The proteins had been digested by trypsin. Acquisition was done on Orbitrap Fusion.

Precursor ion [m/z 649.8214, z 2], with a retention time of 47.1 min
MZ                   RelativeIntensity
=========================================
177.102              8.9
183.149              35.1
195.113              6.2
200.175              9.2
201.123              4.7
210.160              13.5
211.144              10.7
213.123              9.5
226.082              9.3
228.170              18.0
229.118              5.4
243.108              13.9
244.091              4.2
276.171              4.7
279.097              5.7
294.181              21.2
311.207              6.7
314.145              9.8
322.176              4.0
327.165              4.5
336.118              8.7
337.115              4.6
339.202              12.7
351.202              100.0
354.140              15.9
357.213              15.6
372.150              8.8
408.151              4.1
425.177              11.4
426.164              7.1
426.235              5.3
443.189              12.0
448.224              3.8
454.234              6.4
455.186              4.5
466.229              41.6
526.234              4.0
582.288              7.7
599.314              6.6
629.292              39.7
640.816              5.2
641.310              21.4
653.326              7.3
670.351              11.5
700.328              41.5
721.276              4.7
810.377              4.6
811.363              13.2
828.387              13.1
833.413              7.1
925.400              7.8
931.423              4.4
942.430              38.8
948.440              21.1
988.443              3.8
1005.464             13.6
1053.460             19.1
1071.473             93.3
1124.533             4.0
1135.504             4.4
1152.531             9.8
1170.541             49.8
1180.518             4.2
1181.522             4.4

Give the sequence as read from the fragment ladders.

With a charge of 2+, the precursor at m/z 649.8214 amounts to 1297.628 Da as a neutral molecule.

The y ladder begins at 19.018 (water plus a proton) and is read from the C-terminus:
y2 294.181: +275.163 = maybe F + K; order not shown
y3 351.202: +57.021 = G
y4 466.229: +115.027 = D
y5 629.292: +163.063 = Y
y6 700.328: +71.036 = A
y7 828.387: +128.059 = Q
y8 942.430: +114.043 = N
y9 1071.473: +129.043 = E
y10 1170.541: +99.068 = V
Between the last y ion and the whole peptide (MH+): 128.09 = K

b ions: N-terminus first, starting mass one proton (1.007):
b2 228.170: +227.163 = maybe K + V; order not shown
b3 357.213: +129.043 = E
b5 599.314: +242.101 = maybe N + Q; order not shown
b6 670.351: +71.037 = A
b7 833.413: +163.062 = Y
b8 948.440: +115.027 = D
b9 1005.464: +57.024 = G
b10 1152.531: +147.067 = F
Last b ion to MH+ minus water: 128.09 = K

The matched peptide is KVENQAYDGFK, calculated mass 1297.630 Da.

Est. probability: 99%
Peak identities:
* 200.175 = a2
* 201.123 = internal-VE-CO
* 210.160 = b2-H2O
* 211.144 = b2-NH3
* 226.082 = internal-EN-H2O
* 228.170 = b2
* 229.118 = internal-VE
* 243.108 = internal-NQ
* 244.091 = internal-EN
* 276.171 = y2-H2O
* 279.097 = internal-YD
* 294.181 = y2
* 314.145 = internal-NQA
* 327.165 = b6-NH3++
* 336.118 = internal-YDG
* 339.202 = b3-H2O
* 351.202 = y3
* 354.140 = internal-ENQ-H2O
* 357.213 = b3
* 372.150 = internal-ENQ
* 443.189 = internal-ENQA
* 454.234 = b4-NH3
* 466.229 = y4
* 582.288 = b5-NH3
* 599.314 = b5
* 629.292 = y5
* 640.816 = p-H2O++
* 641.310 = p-NH3++
* 653.326 = b6-NH3
* 670.351 = b6
* 700.328 = y6
* 810.377 = y7-H2O
* 811.363 = y7-NH3
* 828.387 = y7
* 833.413 = b7
* 925.400 = y8-NH3
* 942.430 = y8
* 948.440 = b8
* 988.443 = b9-NH3
* 1005.464 = b9
* 1053.460 = y9-H2O
* 1071.473 = y9
* 1124.533 = a10
* 1135.504 = b10-NH3
* 1152.531 = b10
* 1170.541 = y10